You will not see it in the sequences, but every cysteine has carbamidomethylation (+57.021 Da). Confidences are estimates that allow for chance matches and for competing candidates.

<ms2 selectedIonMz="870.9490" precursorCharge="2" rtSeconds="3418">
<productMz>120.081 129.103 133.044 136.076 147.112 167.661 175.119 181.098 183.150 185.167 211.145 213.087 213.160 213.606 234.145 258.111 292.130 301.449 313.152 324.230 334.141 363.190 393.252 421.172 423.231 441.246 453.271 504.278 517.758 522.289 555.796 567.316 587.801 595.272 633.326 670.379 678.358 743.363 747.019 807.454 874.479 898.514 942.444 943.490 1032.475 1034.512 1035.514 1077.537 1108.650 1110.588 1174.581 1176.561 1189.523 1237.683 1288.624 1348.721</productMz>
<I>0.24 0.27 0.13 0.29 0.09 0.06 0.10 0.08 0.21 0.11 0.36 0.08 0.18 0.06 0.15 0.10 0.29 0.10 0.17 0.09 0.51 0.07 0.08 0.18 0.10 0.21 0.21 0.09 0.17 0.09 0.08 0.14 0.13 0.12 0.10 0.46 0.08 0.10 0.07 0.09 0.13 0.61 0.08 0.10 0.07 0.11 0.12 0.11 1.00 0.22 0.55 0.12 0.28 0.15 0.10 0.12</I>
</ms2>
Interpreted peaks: 147.112 y1, 234.145 y2, 363.190 y3, 670.379 y6, 1077.537 y9, 1174.581 y10, 587.801 y10^2, 1288.624 y11, 211.145 b2, 324.230 b3, 453.271 b4, 567.316 b5, 129.103 y1-H2O, 1110.588 y10-CH4SO, 555.796 y10-CH4SO^2, 183.150 a2, 136.076 imm. Y
Ranked matches:
1) PLLENPPYM[Oxidation]PPLESK (high)
2) PLLENPP[Oxidation]YMPPLESK (very low)
Too few site-determining ions to place the modification firmly.
Mods: oxidation on M9 | Elemental formula: C80H125N17O24S | Calculated monoisotopic mass: 1739.8804 Da | Precursor error: +1.7 ppm | Cleavages seen: 9 of 14 | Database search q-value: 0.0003 | Protein match: Sucrase-isomaltase, intestinal (si, A0AC58HWA7) | Position in protein: 1396-1410 | Taxon: Danio rerio | Residues the ladder does not order: P1-L2, P7-M9, P10-L12

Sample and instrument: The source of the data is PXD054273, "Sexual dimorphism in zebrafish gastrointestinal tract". The sample was taken from Danio rerio. Experimental condition: material: gastrointestinal tract. Protease: trypsin. Fragmentation: HCD; instrument: Q Exactive HF.